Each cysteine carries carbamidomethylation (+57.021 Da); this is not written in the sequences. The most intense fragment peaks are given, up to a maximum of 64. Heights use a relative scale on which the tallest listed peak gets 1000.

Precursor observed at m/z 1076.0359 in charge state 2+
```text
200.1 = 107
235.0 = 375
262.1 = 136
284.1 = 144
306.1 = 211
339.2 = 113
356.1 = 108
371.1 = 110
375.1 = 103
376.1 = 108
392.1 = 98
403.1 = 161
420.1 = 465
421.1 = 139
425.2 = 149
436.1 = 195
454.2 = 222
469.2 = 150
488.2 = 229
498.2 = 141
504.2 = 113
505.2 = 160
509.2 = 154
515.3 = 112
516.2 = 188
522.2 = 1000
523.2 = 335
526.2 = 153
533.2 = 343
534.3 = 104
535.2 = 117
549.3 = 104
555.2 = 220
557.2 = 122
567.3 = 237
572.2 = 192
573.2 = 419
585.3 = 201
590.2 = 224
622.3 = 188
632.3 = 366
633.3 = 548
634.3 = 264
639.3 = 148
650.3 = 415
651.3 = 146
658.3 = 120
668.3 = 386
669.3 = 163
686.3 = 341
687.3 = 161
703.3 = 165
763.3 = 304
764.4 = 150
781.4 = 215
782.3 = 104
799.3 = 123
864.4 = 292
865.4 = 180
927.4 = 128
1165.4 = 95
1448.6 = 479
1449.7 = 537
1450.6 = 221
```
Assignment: SM[Oxidation]ANIGIPDASTITIQPYDK, confident
Calculated mass: 2150.0565 Da | Intensity explained: 67% | Bonds covered: 13 of 19 | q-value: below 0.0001 | Protein's organism: Trichodesmium erythraeum | Observed mass: 2150.057 Da | Order not shown by the fragments: S1-M2, P8-A10, S11-I13, D19-K20
Fragment ions: {"b2": 235.0, "y2": 262.1, "b3": 306.1, "a4": 392.1, "b4-NH3": 403.1, "b4": 420.1, "b4 iso1": 421.1, "y3": 425.2, "y4-H2O": 504.2, "a5 or y4-NH3": 505.2, "b5-H2O": 515.3, "b5-NH3": 516.2, "y4": 522.2, "y4 iso1": 523.2, "b5": 533.2, "b5 iso1": 534.3, "b6-H2O": 572.2, "b6-NH3": 573.2, "b6": 590.2, "y5-H2O": 632.3, "y5-NH3": 633.3, "y5-NH3 iso1": 634.3, "y5": 650.3, "y5 iso1": 651.3, "b7-NH3": 686.3, "b7-NH3 iso1": 687.3, "b7": 703.3, "y6": 763.3, "y6 iso1": 764.4, "y14++": 781.4, "y7": 864.4, "y7 iso1": 865.4, "y10": 1165.4, "y13": 1448.6, "y13 iso1": 1449.7}

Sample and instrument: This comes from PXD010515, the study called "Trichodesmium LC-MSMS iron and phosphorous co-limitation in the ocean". The sample comes from Trichodesmium erythraeum IMS101. Sample details: strain: IMS101. The enzyme used for digestion was trypsin. Spectrometer: Orbitrap Fusion. The fragment scans are low resolution (about ±0.5 m/z).